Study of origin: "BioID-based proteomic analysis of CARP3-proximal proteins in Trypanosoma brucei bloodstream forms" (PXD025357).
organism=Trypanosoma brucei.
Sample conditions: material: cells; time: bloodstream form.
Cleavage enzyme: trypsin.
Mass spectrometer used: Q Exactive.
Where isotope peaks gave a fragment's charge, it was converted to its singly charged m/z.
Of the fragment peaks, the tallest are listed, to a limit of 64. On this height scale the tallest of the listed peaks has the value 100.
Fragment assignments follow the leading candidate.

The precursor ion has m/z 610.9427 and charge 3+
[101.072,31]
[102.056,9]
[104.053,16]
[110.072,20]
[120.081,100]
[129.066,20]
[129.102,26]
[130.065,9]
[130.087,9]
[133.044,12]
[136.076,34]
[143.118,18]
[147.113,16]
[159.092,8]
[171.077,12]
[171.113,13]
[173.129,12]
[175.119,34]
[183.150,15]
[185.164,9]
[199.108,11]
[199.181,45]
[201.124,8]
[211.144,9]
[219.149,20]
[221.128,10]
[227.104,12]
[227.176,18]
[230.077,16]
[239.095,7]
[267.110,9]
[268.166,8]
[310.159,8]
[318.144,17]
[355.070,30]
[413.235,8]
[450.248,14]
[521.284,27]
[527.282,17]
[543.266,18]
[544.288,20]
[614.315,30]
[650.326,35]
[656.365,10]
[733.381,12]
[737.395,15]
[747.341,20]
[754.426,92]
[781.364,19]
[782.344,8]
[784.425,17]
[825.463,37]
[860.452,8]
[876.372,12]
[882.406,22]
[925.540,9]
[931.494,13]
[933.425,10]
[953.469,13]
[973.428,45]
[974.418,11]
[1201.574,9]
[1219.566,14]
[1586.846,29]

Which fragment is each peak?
[(175.119, "y1 +R"), (450.248, "y3 +FQ"), (521.284, "y4 +A"), (650.326, "y5 +E"), (781.364, "y6 +M"), (882.406, "y7 +T"), (413.235, "b4"), (102.056, "a1"), (101.072, "imm(Q)"), (104.053, "imm(M)"), (120.081, "imm(F)"), (133.044, "imm(C(cam))")]

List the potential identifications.
EAIVDNFC[+57.0215]TMEAFQR - 0.99

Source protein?
Clathrin coat assembly protein, putative (Tb11.02.2410, Q385T8), residues 204 to 218.

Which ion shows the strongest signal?
The annotation at m/z 120.081 is imm(F), which stands for the immonium ion of phenylalanine.

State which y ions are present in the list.
y1, y3, y4, y5, y6 and y7.

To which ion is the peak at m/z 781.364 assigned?
m/z 781.364 is labelled y6, which refers to the last 6 residues (MEAFQR), charge 1+.